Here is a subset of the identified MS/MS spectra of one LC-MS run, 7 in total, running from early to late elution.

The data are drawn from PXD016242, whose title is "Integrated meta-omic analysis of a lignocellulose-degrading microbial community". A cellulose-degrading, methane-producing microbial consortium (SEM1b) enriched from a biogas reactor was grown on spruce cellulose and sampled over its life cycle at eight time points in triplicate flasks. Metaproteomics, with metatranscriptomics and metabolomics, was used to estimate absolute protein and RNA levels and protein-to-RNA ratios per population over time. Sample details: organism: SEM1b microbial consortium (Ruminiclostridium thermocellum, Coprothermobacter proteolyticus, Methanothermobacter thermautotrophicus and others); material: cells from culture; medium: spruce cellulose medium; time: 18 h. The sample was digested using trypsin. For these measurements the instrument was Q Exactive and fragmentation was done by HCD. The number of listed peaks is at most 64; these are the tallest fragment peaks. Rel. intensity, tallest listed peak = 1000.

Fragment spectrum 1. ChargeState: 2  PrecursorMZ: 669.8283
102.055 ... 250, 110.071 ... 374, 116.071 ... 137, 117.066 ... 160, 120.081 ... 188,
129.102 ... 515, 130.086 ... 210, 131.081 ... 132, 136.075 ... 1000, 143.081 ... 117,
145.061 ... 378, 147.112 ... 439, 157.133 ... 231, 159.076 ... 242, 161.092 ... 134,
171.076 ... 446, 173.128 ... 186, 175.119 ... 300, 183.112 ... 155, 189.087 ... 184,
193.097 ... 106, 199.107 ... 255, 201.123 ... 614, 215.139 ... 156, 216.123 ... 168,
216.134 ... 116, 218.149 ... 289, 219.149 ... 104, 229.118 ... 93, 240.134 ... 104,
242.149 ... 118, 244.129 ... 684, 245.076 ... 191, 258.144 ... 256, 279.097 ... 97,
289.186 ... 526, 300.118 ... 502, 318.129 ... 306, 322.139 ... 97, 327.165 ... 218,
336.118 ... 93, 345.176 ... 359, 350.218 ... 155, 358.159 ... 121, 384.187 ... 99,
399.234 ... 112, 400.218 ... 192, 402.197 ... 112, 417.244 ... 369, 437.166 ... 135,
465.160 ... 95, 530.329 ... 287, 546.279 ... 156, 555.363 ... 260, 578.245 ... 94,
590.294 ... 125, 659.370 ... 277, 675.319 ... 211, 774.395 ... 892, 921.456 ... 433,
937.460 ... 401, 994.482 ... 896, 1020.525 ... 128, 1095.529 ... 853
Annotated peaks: 147.11 (y(1)+) | 218.15 (y(2)+) | 289.19 (y(3)+) | 417.24 (y(4)+) | 530.33 (y(5)+) | 659.37 (y(6)+) | 774.40 (y(7)+) | 937.46 (y(8)+) | 994.48 (y(9)+) | 1095.53 (y(10)+) | 145.06 (b(2)+) | 244.13 (b(3)+) | 345.18 (b(4)+) | 402.20 (b(5)+) | 129.10 (y(1)-H2O+) | 130.09 (y(1)-NH3+) | 201.12 (y(2)-NH3+) | 399.23 (y(4)-H2O+) | 400.22 (y(4)-NH3+) | 327.17 (b(4)-H2O+) | 384.19 (b(5)-H2O+) | 117.07 (a(2)+) | 216.13 (a(3)+) | 131.08 (int(TG-CO)) | 143.08 (int(AA)) | 159.08 (int(TG)) | 240.13 (int(GVT-H2O)) | 242.15 (int(LQ)) | 245.08 (int(DE)) | 258.14 (int(GVT)) | 279.10 (int(YD)) | 322.14 (int(TGY)) | 336.12 (int(GYD)) | 358.16 (int(DEL)) | 437.17 (int(TGYD)) | 465.16 (int(GYDE)) | 102.06 (immonium E) | 136.08 (immonium Y)
Rank 1: SGVTGYDELQAAK
Assignment confidence: almost certain, 99%
Error: -3.2 ppm; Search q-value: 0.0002; Stretches of unproven order: S1-G2

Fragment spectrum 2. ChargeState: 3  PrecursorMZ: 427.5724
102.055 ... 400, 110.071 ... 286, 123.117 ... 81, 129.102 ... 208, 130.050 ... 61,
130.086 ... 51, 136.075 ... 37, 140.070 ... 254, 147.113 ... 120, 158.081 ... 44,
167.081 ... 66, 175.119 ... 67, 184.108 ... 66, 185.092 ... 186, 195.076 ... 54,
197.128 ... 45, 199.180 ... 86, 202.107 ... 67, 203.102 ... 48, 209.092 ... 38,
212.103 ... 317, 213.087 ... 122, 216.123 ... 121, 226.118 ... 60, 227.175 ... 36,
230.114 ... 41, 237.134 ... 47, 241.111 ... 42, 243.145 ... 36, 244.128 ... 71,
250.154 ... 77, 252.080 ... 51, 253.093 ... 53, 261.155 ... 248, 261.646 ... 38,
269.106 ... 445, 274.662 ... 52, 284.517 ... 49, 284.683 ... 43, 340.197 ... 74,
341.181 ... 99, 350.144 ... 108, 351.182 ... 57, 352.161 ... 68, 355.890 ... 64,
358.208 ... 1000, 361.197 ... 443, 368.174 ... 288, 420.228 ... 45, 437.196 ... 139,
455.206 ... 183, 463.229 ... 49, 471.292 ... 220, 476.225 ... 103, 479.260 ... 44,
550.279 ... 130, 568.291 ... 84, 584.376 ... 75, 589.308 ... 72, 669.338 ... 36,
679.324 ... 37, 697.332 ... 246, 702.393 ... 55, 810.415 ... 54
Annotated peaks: 147.11 (y(1)+) | 261.16 (y(2)+) | 358.21 (y(3)+) | 471.29 (y(4)+) | 584.38 (y(5)+) | 269.11 (b(2)+) | 368.17 (b(3)+) | 455.21 (b(4)+) | 568.29 (b(5)+) | 697.33 (b(6)+) | 810.42 (b(7)+) | 129.10 (y(1)-H2O+) | 130.09 (y(1)-NH3+) | 243.15 (y(2)-H2O+) | 244.13 (y(2)-NH3+) | 340.20 (y(3)-H2O+) | 341.18 (y(3)-NH3+) | 437.20 (b(4)-H2O+) | 550.28 (b(5)-H2O+) | 679.32 (b(6)-H2O+) | 241.11 (a(2)+) | 669.34 (a(6)+) | 184.11 (int(PN-CO)) | 199.18 (int(IL-CO)) | 212.10 (int(PN)) | 227.18 (int(IL)) | 237.13 (int(HV)) | 102.06 (immonium E) | 110.07 (immonium H)
Rank 1: MHVSIEILPNK
Assignment confidence: almost certain, 99%
Error: -0.4 ppm; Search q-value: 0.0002; Stretches of unproven order: M1-H2

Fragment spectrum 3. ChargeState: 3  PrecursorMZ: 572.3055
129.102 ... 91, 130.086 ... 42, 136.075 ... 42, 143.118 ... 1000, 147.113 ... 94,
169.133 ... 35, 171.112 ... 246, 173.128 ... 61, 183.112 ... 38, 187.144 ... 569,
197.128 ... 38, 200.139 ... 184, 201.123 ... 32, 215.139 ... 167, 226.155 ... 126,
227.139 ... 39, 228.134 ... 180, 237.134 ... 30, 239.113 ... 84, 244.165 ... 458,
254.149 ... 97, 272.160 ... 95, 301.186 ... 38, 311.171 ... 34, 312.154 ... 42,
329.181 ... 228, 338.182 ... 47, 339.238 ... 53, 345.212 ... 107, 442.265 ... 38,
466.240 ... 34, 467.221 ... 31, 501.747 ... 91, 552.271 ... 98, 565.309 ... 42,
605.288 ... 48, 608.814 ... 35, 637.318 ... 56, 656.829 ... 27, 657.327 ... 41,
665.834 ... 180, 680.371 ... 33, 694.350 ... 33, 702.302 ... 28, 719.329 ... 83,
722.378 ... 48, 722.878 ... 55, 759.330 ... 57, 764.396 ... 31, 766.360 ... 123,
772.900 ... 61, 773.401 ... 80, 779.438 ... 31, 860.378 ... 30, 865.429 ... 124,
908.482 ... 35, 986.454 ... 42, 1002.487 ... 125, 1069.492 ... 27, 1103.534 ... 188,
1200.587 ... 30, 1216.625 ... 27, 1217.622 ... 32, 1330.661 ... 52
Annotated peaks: 147.11 (y(1)+) | 244.17 (y(2)+) | 345.21 (y(3)+) | 637.32 (y(5)+) | 766.36 (y(6)+) | 865.43 (y(7)+) | 1002.49 (y(8)+) | 501.75 (y(8)++) | 1103.53 (y(9)+) | 552.27 (y(9)++) | 1216.63 (y(10)+) | 608.81 (y(10)++) | 1330.66 (y(11)+) | 665.83 (y(11)++) | 722.38 (y(12)++) | 772.90 (y(13)++) | 171.11 (b(2)+) | 272.16 (b(3)+) | 129.10 (y(1)-H2O+) | 130.09 (y(1)-NH3+) | 226.16 (y(2)-H2O+) | 227.14 (y(2)-NH3+) | 656.83 (y(11)-H2O++) | 657.33 (y(11)-NH3++) | 254.15 (b(3)-H2O+) | 143.12 (a(2)+) | 187.14 (int(IT-CO)) | 197.13 (int(IT-H2O)) | 200.14 (int(IN-CO)) | 215.14 (int(IT)) | 228.13 (int(IN)) | 237.13 (int(HV)) | 239.11 (int(TH)) | 311.17 (int(TIN-H2O)) | 329.18 (int(TIN)) | 338.18 (int(THV)) | 442.27 (int(ITIN)) | 466.24 (int(NITH)) | 467.22 (int(THVE)) | 136.08 (immonium Y) | 722.88 (y(12)++ M+1) | 773.40 (y(13)++ M+1) | 1217.62 (y(10)+ M+1)
Rank 1: GITINITHVEYETPK
Assignment confidence: almost certain, 99%
Error: +0.5 ppm; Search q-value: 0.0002; Stretches of unproven order: G1-I2, Y11-E12

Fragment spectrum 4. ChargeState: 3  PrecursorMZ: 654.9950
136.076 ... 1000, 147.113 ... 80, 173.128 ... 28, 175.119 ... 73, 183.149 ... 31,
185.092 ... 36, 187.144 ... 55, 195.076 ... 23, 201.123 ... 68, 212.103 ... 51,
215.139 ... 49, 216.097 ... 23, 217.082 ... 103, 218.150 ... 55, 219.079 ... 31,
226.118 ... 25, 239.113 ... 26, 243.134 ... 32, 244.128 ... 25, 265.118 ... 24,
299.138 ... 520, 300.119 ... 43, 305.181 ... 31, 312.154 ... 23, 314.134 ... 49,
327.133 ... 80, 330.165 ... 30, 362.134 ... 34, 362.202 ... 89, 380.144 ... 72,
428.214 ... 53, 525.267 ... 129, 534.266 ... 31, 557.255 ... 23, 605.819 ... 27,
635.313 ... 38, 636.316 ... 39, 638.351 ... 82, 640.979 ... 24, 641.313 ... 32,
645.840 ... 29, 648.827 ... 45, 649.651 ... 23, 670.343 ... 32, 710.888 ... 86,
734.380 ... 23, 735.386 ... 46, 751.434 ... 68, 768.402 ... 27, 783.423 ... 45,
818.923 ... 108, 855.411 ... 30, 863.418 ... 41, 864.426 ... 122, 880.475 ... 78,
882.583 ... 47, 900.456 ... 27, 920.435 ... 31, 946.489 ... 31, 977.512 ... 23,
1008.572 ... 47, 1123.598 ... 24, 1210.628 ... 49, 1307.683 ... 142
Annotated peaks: 147.11 (y(1)+) | 218.15 (y(2)+) | 305.18 (y(3)+) | 362.20 (y(4)+) | 525.27 (y(5)+) | 638.35 (y(6)+) | 751.43 (y(7)+) | 880.48 (y(8)+) | 1008.57 (y(9)+) | 1123.60 (y(10)+) | 1210.63 (y(11)+) | 605.82 (y(11)++) | 1307.68 (y(12)+) | 710.89 (y(13)++) | 768.40 (y(14)++) | 818.92 (y(15)++) | 900.46 (y(16)++) | 327.13 (b(2)+) | 201.12 (y(2)-NH3+) | 299.14 (a(2)+) | 185.09 (int(PS)) | 215.14 (int(EL-CO)) | 216.10 (int(GSA)) | 217.08 (int(TD)) | 243.13 (int(EL)) | 244.13 (int(DK)) | 265.12 (int(YT)) | 300.12 (int(PSD)) | 312.15 (int(TDL-H2O)) | 330.17 (int(TDL)) | 362.13 (int(YTD-H2O)) | 380.14 (int(YTD)) | 428.21 (int(PSDK)) | 557.26 (int(PSDKE)) | 670.34 (int(PSDKEL)) | 136.08 (immonium Y)
Rank 1: YYTDLPSDKELLYGSAK
Assignment confidence: almost certain, 99%
Error: +0.5 ppm; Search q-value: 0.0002; Stretches of unproven order: none

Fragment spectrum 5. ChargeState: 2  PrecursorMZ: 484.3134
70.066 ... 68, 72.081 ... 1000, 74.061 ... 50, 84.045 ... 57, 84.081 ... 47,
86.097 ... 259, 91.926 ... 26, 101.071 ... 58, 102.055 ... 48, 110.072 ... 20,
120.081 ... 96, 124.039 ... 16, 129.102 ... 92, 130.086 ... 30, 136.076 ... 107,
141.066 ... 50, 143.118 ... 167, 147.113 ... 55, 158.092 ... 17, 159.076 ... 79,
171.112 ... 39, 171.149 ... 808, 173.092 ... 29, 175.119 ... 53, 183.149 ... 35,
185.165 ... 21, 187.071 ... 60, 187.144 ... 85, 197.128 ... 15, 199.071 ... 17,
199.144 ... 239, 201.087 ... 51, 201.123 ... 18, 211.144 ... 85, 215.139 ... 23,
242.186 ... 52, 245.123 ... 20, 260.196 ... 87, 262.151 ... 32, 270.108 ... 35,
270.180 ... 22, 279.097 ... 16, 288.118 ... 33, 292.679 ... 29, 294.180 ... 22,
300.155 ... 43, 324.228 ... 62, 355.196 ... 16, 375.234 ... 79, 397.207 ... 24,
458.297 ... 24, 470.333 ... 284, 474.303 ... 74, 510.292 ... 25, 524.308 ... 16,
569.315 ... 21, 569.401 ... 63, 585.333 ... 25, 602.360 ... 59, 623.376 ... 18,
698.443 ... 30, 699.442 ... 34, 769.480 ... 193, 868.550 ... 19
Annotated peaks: 147.11 (y(1)+) | 260.20 (y(2)+) | 470.33 (y(4)+) | 569.40 (y(5)+) | 698.44 (y(6)+) | 769.48 (y(7)+) | 868.55 (y(8)+) | 199.14 (b(2)+) | 270.18 (b(3)+) | 129.10 (y(1)-H2O+) | 130.09 (y(1)-NH3+) | 171.15 (a(2)+) | 242.19 (a(3)+) | 143.12 (int(VA-CO)) | 171.11 (int(VA)) | 173.09 (int(AE-CO)) | 183.15 (int(PL-CO)) | 197.13 (int(VP)) | 201.09 (int(AE)) | 211.14 (int(PL)) | 300.16 (int(VAE)) | 324.23 (int(PLL)) | 397.21 (int(AEVP)) | 70.07 (immonium P) | 72.08 (immonium V) | 84.05 (immonium E-H2O) | 84.08 (immonium K-NH3) | 86.10 (immonium L/I) | 102.06 (immonium E)
Rank 1: VVAEVPLLK
Assignment confidence: almost certain, 99%
Error: +0.9 ppm; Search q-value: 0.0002; Stretches of unproven order: P6-L7

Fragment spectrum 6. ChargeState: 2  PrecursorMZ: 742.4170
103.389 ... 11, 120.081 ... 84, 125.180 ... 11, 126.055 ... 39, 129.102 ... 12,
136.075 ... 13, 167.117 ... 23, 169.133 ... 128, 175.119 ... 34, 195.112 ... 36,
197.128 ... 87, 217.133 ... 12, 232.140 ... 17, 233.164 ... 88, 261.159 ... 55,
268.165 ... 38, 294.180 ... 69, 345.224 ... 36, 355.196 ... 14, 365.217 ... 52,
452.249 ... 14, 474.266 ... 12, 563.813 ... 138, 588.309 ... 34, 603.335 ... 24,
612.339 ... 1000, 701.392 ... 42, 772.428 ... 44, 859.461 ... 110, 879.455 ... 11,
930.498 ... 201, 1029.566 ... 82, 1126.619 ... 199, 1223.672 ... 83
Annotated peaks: 175.12 (y(1)+) | 232.14 (y(2)+) | 345.22 (y(3)+) | 474.27 (y(4)+) | 588.31 (y(5)+) | 701.39 (y(6)+) | 772.43 (y(7)+) | 859.46 (y(8)+) | 930.50 (y(9)+) | 1029.57 (y(10)+) | 1126.62 (y(11)+) | 563.81 (y(11)++) | 1223.67 (y(12)+) | 612.34 (y(12)++) | 261.16 (b(2)+) | 603.34 (y(12)-H2O++) | 233.16 (a(2)+) | 167.12 (int(PP-CO)) | 169.13 (int(PV-CO)) | 195.11 (int(PP)) | 197.13 (int(PV)) | 268.17 (int(PVA)) | 294.18 (int(PPV)) | 355.20 (int(PVAS)) | 365.22 (int(PPVA)) | 452.25 (int(PPVAS)) | 120.08 (immonium F)
Rank 1: LFPPVASALNELGR
Assignment confidence: almost certain, 99%
Error: -0.0 ppm; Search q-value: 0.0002; Stretches of unproven order: L1-F2

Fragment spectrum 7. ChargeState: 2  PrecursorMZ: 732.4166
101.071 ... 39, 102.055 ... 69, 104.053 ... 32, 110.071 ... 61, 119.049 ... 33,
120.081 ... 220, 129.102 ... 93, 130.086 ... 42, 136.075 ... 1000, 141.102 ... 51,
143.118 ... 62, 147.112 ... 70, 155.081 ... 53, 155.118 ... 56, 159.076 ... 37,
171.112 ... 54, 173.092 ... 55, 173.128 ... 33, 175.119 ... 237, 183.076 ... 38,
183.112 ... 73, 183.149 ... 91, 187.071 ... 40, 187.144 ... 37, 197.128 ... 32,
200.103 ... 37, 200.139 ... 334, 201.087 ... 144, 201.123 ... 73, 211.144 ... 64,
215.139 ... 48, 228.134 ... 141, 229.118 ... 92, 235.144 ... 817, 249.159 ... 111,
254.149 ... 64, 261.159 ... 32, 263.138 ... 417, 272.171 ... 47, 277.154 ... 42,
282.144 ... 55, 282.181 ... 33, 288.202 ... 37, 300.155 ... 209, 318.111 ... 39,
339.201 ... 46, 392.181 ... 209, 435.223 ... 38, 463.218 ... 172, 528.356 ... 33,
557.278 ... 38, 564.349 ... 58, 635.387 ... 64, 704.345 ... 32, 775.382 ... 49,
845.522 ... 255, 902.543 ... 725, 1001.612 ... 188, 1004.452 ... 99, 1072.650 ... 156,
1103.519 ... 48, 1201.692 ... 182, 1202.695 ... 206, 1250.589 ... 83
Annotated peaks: 175.12 (y(1)+) | 288.20 (y(2)+) | 564.35 (y(4)+) | 635.39 (y(5)+) | 845.52 (y(7)+) | 902.54 (y(8)+) | 1001.61 (y(9)+) | 1072.65 (y(10)+) | 1201.69 (y(11)+) | 263.14 (b(2)+) | 392.18 (b(3)+) | 463.22 (b(4)+) | 235.14 (a(2)+) | 435.22 (a(4)+) | 143.12 (int(AV-CO)) | 155.08 (int(GP)) | 171.11 (int(AV)) | 173.09 (int(EA-CO)) | 183.08 (int(EA-H2O)) | 183.15 (int(PL-CO)) | 201.09 (int(EA)) | 201.12 (int(VE-CO)) | 211.14 (int(PL)) | 228.13 (int(AVG)) | 229.12 (int(VE)) | 249.16 (int(YI-CO)) | 254.15 (int(VGP)) | 277.15 (int(YI)) | 282.14 (int(VEA-H2O)) | 282.18 (int(PLA)) | 300.16 (int(VEA)) | 339.20 (int(GPLA)) | 102.06 (immonium E) | 136.08 (immonium Y) | 1202.70 (y(11)+ M+1)
Rank 1: YVEAVGPLAYIIR
Assignment confidence: almost certain, 99%
Error: +0.2 ppm; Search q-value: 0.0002; Stretches of unproven order: Y1-V2, P7-L8, Y10-I11